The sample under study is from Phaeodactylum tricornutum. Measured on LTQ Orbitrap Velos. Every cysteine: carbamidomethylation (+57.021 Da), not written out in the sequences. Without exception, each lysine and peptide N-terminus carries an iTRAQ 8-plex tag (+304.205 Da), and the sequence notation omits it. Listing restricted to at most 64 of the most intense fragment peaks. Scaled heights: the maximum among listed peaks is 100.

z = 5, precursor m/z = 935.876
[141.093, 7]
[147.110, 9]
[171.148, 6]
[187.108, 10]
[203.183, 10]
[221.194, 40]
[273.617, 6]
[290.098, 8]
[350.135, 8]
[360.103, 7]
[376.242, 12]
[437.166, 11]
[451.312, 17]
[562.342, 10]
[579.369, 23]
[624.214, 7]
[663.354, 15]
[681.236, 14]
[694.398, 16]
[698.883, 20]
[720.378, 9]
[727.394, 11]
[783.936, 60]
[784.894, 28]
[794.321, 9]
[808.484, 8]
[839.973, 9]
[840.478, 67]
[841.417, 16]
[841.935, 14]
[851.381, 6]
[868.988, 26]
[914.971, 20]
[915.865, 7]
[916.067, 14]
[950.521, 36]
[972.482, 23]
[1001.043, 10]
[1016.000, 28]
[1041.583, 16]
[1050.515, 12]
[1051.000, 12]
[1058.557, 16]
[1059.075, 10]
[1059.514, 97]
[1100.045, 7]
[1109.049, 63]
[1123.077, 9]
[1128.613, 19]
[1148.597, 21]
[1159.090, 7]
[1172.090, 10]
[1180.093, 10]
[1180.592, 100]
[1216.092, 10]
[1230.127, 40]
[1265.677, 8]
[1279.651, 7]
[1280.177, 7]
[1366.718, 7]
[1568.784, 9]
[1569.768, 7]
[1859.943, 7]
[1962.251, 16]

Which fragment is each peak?
451.312 [y1 +K] | 579.369 [y2 +Q] | 694.398 [y3 +D] | 1041.583 [y6 +SIF] | 1128.613 [y7 +S] | 1265.677 [y8 +H] | 1366.718 [y9 +T] | 1568.784 [y11 +SD] | 784.894 [y11 2+] | 914.971 [y13 2+ +FI] | 972.482 [y14 2+ +D] | 1016.000 [y15 2+ +S] | 1059.514 [y16 2+ +S] | 1109.049 [y17 2+ +V] | 1216.092 [y19 2+ +DV] | 376.242 [b1 +A] | 663.354 [b4 +ASE] | 720.378 [b5 +G] | 698.883 [b8 2+ +PM(+15.99)K] | 727.394 [b9 2+ +G] | 783.936 [b10 2+ +I] | 840.478 [b11 2+ +L] | 868.988 [b12 2+ +G] | 950.521 [b13 2+ +Y] | 1001.043 [b14 2+ +T] | 1058.557 [b15 2+ +D] | 1123.077 [b16 2+ +E] | 1180.592 [b17 2+ +D] | 1230.127 [b18 2+ +V] | 1279.651 [b19 2+ +V] | 562.342 [y2-NH3] | 1050.515 [y16-H2O 2+] | 1051.000 [y16-NH3 2+] | 1100.045 [y17-H2O 2+] | 1172.090 [b17-NH3 2+] | 187.108 [VS internal] | 290.098 [SSD internal] | 350.135 [SDF internal] | 360.103 [DED internal] | 437.166 [GYTD internal] | 1059.075 [b15 2+ isotope] | 1569.768 [y11 isotope]

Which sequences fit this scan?
AASEGPM(+15.99)KGILGYTDEDVVSSDFISDTHSSIFDQK (0.85) or AASEGP(+15.99)MKGILGYTDEDVVSSDFISDTHSSIFDQK (0.10)

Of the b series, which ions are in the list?
b1, b4, b5, b8, b9, b10, b11, b12, b13, b14, b15, b16, b17, b18 and b19.